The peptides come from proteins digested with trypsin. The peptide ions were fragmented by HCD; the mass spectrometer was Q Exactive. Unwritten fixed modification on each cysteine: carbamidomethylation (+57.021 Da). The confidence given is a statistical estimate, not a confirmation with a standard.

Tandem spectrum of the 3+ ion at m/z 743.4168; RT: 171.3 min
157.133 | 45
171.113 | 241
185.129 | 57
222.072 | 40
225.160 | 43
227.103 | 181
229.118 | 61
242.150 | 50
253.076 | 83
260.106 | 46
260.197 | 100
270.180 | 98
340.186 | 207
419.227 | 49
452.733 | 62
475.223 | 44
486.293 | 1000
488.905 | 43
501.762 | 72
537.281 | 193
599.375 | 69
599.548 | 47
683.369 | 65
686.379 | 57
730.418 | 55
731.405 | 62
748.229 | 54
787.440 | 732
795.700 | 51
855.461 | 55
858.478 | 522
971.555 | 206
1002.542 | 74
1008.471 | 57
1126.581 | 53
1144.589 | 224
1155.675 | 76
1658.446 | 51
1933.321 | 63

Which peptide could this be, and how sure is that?
AVVEGAGVTAFAAILAGMLPELK (very strong)

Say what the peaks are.
157.133: int AI-CO
171.113: b(2)
185.129: int AI
227.103: int PE
229.118: int VE
242.150: int LAG
260.106: int AGM
260.197: y(2)
270.180: b(3)
340.186: int LPE
419.227: int VTAF
486.293: y(4)
599.375: y(5)
683.369: b(8)
730.418: y(6)
787.440: y(7)
855.461: b(10)
858.478: y(8)
971.555: y(9)
1002.542: b(11)
1126.581: b(13)-H2O
1144.589: b(13)
1155.675: y(11)